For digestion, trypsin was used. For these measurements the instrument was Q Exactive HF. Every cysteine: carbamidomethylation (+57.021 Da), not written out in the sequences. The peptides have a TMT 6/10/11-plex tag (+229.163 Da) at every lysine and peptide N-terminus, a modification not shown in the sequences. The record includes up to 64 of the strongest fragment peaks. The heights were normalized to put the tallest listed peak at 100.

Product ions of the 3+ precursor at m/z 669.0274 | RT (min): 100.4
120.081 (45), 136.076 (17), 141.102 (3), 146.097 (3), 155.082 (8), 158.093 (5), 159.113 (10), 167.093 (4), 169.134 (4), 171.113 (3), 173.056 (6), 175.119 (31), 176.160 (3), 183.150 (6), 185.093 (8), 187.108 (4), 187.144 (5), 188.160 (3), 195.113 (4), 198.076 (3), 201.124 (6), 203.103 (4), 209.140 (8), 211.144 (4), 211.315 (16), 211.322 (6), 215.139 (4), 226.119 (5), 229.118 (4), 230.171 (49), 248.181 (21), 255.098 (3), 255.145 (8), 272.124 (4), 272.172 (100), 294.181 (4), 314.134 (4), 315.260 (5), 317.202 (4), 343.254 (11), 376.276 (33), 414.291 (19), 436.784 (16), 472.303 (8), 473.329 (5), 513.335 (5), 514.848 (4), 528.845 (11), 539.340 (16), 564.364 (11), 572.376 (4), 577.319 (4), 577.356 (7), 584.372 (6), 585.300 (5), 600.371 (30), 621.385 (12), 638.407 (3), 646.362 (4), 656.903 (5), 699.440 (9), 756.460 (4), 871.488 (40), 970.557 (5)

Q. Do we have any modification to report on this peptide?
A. The answer is no.

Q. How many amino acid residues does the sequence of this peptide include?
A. Number of residues: 16.

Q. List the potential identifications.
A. LAWVGDVFTTTPTDPR (99%)

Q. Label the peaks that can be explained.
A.
immonium F 120.08
y1-NH3+ 158.09
int GD 173.06
y1+ 175.12
int TT-H2O 185.09
int TT 203.10
tag ion 230.17
y2-NH3+ 255.15
int VGD 272.12
y2+ 272.17
int PTD 314.13
a1+ 315.26
b1+ 343.25
b2+ 414.29
a3+ 572.38
y5+ 585.30
b3+ 600.37
b4+ 699.44
b5+ 756.46
b6+ 871.49
b7+ 970.56

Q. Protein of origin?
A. Protein PRRC2A (Prrc2a, Q7TSC1), residues 789 to 804.

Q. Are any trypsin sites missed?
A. Zero missed sites.

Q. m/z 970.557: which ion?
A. What appears at m/z 970.557 is b7+, namely the first 7 residues (LAWVGDV), charge 1+.